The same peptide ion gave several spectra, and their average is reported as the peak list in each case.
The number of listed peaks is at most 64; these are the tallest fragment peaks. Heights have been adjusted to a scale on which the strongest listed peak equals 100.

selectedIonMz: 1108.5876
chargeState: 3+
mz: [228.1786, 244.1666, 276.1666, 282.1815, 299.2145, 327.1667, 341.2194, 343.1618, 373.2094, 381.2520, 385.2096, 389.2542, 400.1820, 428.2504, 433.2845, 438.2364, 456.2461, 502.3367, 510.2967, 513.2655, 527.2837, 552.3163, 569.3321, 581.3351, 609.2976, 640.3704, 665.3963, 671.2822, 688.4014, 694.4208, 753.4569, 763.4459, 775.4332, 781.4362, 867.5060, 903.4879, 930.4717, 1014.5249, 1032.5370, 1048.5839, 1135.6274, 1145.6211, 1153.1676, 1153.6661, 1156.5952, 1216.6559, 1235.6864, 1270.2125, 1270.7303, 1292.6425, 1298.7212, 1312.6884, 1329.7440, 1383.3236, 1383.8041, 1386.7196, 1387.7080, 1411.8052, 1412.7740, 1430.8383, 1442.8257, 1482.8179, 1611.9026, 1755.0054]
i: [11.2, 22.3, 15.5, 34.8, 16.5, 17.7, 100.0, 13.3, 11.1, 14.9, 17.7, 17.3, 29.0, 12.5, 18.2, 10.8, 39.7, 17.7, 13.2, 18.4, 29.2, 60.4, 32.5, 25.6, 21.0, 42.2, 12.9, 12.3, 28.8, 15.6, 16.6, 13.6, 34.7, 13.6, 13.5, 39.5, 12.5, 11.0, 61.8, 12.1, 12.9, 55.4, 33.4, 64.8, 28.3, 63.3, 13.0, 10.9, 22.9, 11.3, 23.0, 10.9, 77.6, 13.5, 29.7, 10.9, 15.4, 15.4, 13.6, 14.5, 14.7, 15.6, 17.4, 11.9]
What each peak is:
276.1666	y2 +TR
389.2542	y3 +L
502.3367	y4 +L
688.4014	y6 +GE
775.4332	y7 +S
903.4879	y8 +Q
1032.5370	y9 +E
1145.6211	y10 +L
1216.6559	y11 +A
1329.7440	y12 +L
1442.8257	y13 +I
385.2096	b3 +[+71.0371]-EIA
456.2461	b4 +A
569.3321	b5 +I
640.3704	b6 +A
753.4569	b7 +L
867.5060	b8 +N
1014.5249	y9-H2O
438.2364	b4-H2O
428.2504	a4
327.1667	int. PQT
Ranked matches:
1. [+71.0371]-EIAAIALNPQTPDFNNTILALEQSGELLTR 0.99
Elemental formula: C146H239N39O49
Theoretical neutral mass: 3322.7409 Da
Share of listed intensity explained: 41%
Order not fixed by the main ion series: E1-A3, P9-T17, G25-E26, T29-R30

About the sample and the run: Organism(s): Escherichia coli. Fragmentation used: HCD.